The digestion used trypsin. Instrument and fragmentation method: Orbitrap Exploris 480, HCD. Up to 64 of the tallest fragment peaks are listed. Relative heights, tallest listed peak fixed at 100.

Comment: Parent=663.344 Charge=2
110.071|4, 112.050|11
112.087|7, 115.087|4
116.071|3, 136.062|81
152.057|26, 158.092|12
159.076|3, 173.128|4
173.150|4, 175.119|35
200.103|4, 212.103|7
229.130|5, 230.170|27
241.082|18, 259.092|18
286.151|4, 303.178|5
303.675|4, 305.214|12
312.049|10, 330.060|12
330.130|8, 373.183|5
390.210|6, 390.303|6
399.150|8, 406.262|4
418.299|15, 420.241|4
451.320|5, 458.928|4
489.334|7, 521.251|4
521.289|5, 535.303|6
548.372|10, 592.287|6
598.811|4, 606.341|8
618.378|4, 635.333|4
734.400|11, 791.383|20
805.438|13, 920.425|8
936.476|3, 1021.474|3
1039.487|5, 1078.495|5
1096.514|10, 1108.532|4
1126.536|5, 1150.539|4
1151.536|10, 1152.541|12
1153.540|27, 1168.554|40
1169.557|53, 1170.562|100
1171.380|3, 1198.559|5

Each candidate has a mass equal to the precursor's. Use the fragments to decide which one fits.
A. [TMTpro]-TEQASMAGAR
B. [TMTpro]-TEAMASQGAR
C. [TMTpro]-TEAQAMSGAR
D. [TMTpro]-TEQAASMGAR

[TMTpro]-TEAQAMSGAR, labeled C. Matches (b and y ions) = 8 for A, 7 for B, 13 for C and 10 for D.

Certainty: 0.99
Fragment assignments:
y1 175.119
y8 791.383
b5 805.438
y1-NH3 158.092
whole tag 305.214
b4 734.400
b3 606.341
y9 920.425
imm(R-NH3) 112.087
y4 390.210
b2 535.303
y6 592.287
y3 303.178
y2-NH3 229.130
y4-NH3 373.183
b1 406.262
y5 521.251
y3-NH3 286.151
b6 936.476